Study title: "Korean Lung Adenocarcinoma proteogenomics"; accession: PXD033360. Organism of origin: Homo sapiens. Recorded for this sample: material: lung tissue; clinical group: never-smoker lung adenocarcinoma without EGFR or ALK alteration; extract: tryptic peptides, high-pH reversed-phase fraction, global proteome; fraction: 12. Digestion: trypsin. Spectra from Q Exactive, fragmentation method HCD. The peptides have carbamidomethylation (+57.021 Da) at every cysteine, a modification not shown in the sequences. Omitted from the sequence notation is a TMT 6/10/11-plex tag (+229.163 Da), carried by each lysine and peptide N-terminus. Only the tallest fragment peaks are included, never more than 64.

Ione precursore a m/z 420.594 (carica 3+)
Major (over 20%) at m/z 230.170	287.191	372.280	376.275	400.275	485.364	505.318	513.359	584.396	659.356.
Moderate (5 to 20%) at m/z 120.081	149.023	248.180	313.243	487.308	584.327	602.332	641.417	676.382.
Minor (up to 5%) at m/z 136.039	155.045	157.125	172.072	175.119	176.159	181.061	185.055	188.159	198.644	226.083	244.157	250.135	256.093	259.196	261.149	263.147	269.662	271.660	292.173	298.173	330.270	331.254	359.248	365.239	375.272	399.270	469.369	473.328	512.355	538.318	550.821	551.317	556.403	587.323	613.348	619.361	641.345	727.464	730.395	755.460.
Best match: GLLAGNEK
Posterior probability: 99%
Competing matches: -
Elemental formula: C50[13C]8H100N12[15N]2O16
Calculated monoisotopic mass: 1258.7651 Da
Explained intensity: 82%
Organism: Homo sapiens
Measured neutral mass: 1258.760 Da
Cleavage: one end was not made by the enzyme
Assigned peaks: 400.28 [b2]; 513.36 [b3]; 376.28 [y1]; 230.17 [cleaved tag]; 372.28 [a2]; 287.19 [b1]; 659.36 [y4-NH3]; 505.32 [y2]; 485.36 [a3]; 584.40 [b4]; 641.42 [b5]; 487.31 [y2-H2O]; 676.38 [y4]; 602.33 [y3-NH3]; 556.40 [a4]; 730.40 [y5-NH3]; 172.07 [int GN]; 619.36 [y3]; 259.20 [a1]; 244.16 [y2-H2O²⁺]; 755.46 [b6]; 359.25 [y1-NH3]; 727.46 [a6]